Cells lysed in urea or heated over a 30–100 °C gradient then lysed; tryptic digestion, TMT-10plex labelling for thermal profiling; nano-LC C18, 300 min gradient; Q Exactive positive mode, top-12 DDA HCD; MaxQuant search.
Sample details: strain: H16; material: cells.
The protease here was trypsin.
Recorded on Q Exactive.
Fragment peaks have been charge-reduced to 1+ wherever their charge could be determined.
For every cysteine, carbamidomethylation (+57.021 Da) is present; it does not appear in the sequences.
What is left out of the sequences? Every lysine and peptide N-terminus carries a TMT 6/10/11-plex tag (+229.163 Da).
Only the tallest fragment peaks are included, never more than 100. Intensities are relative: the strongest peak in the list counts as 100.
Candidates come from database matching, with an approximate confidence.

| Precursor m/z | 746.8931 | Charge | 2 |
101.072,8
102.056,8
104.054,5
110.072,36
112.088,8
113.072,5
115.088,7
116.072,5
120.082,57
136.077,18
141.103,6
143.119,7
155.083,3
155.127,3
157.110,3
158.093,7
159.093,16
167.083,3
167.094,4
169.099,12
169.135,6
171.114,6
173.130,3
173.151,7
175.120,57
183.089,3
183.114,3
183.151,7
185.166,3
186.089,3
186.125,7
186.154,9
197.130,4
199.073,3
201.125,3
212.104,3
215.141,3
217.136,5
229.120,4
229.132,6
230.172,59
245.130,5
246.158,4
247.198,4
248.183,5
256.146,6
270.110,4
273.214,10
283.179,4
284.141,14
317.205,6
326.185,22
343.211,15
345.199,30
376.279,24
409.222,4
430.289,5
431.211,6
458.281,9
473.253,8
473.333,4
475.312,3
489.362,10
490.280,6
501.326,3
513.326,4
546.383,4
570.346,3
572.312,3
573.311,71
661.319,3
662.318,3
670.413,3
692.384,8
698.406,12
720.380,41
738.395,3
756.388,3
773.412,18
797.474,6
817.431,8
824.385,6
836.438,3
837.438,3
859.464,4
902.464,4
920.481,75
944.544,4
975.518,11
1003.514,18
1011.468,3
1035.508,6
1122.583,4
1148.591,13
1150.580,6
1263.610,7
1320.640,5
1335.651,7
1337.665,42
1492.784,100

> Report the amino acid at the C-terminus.
Arginine [R].

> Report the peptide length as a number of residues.
10 residues long.

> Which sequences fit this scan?
DLDFPWFPAR - very strong

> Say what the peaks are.
112.088 -> imm R-NH3, 120.082 -> imm F, 141.103 -> int PA-CO, 157.110 -> y(1)-H2O, 158.093 -> y(1)-NH3, 159.093 -> imm W, 169.099 -> int PA, 175.120 -> y(1), 201.125 -> int LD-CO, 217.136 -> int FP-CO, 229.120 -> int LD, 229.132 -> y(2)-NH3, 230.172 -> tag ion, 245.130 -> int FP, 246.158 -> y(2), 256.146 -> int PW-CO, 284.141 -> int PW, 317.205 -> a(1), 326.185 -> y(3)-NH3, 343.211 -> y(3), 345.199 -> b(1), 430.289 -> a(2), 431.211 -> int FPW, 458.281 -> b(2), 473.253 -> y(4)-NH3, 490.280 -> y(4), 573.311 -> b(3), 692.384 -> a(4), 720.380 -> b(4), 756.388 -> y(6)-NH3, 773.412 -> y(6), 817.431 -> b(5), 920.481 -> y(7), 975.518 -> a(6), 1003.514 -> b(6), 1035.508 -> y(8), 1122.583 -> a(7), 1148.591 -> y(9), 1150.580 -> b(7), 1492.784 -> p